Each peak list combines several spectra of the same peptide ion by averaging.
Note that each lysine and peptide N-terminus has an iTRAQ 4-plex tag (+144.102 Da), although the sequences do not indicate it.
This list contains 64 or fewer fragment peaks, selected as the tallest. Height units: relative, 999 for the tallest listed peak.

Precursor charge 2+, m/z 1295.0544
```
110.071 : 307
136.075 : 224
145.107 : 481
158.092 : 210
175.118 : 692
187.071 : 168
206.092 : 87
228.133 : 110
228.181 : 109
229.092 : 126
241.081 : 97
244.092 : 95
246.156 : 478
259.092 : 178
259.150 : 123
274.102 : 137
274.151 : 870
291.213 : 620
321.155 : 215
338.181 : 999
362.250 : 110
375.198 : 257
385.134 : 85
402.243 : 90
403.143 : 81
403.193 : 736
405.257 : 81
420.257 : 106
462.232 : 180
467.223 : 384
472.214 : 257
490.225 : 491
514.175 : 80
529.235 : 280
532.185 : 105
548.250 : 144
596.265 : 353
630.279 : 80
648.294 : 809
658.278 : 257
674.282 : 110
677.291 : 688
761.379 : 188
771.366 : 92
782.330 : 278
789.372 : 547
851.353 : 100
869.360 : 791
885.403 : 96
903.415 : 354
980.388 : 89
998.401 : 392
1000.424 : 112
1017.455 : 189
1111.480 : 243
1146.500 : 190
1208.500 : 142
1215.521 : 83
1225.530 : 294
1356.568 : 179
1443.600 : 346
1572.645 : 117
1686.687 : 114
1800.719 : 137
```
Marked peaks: 175.118 y1 +R, 338.181 y2 +Y, 467.223 y3 +E, 596.265 y4 +E, 782.330 y6 +GE, 869.360 y7 +S, 998.401 y8 +E, 1111.480 y9 +L, 1225.530 y10 +N, 1356.568 y11 +M, 1443.600 y12 +S, 1572.645 y13 +E, 1686.687 y14 +N, 1800.719 y15 +N, 274.151 b1 +E, 403.193 b2 +E, 490.225 b3 +S, 789.372 b6 +GEI, 903.415 b7 +N, 1017.455 b8 +N, 1146.500 b9 +E, 158.092 y1-NH3, 321.155 y2-NH3, 851.353 y7-H2O, 980.388 y8-H2O, 1208.500 y10-NH3, 472.214 b3-H2O, 529.235 b4-H2O, 658.278 b5-H2O, 771.366 b6-H2O, 885.403 b7-H2O, 1000.424 b8-NH3, 1215.521 b10-H2O, 246.156 a1, 375.198 a2, 462.232 a3, 761.379 a6, 187.071 internal GE, 228.133 internal IN, 229.092 internal NN, 241.081 internal EE-H2O, 244.092 internal NE, 259.092 internal EE, 274.102 internal ESG, 403.143 internal ESGE, 136.075 immonium Y, 145.107 whole tag
Proposed peptide: EESGEINNESMNLESGEEEYR
Match confidence: 99%
Mods: only the fixed ones
Molecular formula: C101[13C]3H161N28[15N]O46S
Cleavages seen: 17 of 20

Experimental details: The sample originates from Plasmodium falciparum. Method used for fragmentation: HCD.